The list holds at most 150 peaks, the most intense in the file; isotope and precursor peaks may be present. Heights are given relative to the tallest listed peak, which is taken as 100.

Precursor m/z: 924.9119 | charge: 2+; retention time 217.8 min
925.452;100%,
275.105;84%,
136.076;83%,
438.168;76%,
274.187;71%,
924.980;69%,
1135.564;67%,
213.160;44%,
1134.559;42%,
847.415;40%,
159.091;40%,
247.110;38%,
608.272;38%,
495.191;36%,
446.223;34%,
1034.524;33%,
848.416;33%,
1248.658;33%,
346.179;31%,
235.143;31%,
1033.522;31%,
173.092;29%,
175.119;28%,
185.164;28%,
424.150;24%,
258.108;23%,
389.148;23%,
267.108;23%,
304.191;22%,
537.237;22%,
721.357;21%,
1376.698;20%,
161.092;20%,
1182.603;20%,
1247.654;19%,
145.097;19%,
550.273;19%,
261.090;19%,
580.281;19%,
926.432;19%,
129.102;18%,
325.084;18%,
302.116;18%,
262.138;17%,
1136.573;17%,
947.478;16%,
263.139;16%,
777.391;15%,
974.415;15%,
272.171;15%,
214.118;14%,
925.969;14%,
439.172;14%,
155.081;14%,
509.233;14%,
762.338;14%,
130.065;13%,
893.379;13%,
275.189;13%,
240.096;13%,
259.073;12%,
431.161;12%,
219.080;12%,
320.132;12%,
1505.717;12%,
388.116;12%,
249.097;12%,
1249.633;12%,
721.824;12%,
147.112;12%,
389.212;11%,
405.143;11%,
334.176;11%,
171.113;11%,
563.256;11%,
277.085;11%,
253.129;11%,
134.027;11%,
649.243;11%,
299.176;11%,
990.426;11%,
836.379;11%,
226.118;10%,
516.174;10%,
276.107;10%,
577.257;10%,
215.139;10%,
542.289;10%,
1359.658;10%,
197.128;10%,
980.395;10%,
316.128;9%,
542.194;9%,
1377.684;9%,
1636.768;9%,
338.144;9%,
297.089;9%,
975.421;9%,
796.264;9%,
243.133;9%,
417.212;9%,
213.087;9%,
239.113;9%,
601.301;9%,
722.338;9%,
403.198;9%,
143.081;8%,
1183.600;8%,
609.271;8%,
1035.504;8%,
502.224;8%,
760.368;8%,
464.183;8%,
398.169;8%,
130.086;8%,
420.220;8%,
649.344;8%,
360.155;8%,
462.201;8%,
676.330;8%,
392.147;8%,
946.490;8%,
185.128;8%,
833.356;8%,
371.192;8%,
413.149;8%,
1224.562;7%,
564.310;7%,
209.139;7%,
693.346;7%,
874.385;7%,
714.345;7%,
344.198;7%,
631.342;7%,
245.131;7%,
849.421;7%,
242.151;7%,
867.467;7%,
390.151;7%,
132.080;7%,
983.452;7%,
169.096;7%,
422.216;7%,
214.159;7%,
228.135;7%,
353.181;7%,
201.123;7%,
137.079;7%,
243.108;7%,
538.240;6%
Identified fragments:
161.09 y2
262.14 y3
275.11 b2
438.17 b3
537.24 b4
608.27 b5
721.36 b6
836.38 b7
983.45 b8
143.08 y2-H2O
462.20 y5-H2O
247.11 a2
580.28 a5
334.18 int(YVA)
392.15 int(DFE)
405.14 int(QEM(+15.99))
424.15 int(C(+58.01)YV)
495.19 int(C(+58.01)YVA)
136.08 imm. Y
137.08 imm. Y 13C
276.11 b2 13C
439.17 b3 13C
538.24 b4 13C
609.27 b5 13C
Proposed sequence: LC(+58.01)YVALDFEQEM(+15.99)ATAA
Conf.: very likely
Modifications: carboxymethylation on C2 and oxidation on M12
Chemical formula: C80H121N17O29S2
Precursor error: +7.3 ppm
Explained intensity: 23%
Termini: one end was not made by the enzyme
Residues whose order the peaks leave open: L1-C2, E9-A13

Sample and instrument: Organisms in this study: Callithrix jacchus and Mus musculus. The sample: health: normal; time: adult; extract: postsynaptic density fraction. The sample was digested using trypsin. Fragmentation by HCD; spectra measured on Q Exactive HF-X.